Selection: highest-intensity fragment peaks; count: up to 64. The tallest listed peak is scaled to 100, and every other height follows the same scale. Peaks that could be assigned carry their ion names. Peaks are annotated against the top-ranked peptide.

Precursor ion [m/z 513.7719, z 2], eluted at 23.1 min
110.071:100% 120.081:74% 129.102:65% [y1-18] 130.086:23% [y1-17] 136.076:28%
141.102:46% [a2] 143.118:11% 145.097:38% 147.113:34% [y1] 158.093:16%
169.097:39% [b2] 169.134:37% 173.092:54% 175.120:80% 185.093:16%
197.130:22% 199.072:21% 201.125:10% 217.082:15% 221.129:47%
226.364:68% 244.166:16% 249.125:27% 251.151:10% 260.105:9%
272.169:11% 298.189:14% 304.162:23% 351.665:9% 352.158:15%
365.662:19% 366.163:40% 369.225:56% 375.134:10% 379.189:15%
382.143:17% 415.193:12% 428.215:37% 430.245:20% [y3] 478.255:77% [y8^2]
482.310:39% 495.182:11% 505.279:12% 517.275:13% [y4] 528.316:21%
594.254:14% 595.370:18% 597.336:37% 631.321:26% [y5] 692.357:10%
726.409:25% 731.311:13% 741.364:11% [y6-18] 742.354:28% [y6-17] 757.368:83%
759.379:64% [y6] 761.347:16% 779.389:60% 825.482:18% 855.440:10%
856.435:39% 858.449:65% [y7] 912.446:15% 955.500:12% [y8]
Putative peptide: APVQNSPWK
Match confidence: very strong, 99%
Intensity explained: 27%
Backbone bonds with an ion: 7 of 8
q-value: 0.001
Neutral mass: 1025.529 Da
Probable second peptide in the scan: TAVC[Carbamidomethyl]DIPPR (2+, m/z 514.76): 173.092 b2 | 175.120 y1 | 369.225 y3 | 482.310 y4 | 597.336 y5 | 757.368 y6 | 856.435 y7

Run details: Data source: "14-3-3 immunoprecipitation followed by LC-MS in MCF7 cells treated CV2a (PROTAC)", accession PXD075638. Material from Homo sapiens was analysed. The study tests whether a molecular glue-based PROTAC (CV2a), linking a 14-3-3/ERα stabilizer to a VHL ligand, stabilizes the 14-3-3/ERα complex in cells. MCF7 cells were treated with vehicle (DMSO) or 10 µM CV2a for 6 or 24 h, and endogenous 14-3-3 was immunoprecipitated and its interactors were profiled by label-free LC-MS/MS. Sample details: strain: MCF7; material: cells; extract: pan-14-3-3 immunoprecipitation. The digestion used trypsin. Recorded with HCD fragmentation (instrument: Orbitrap Exploris 480).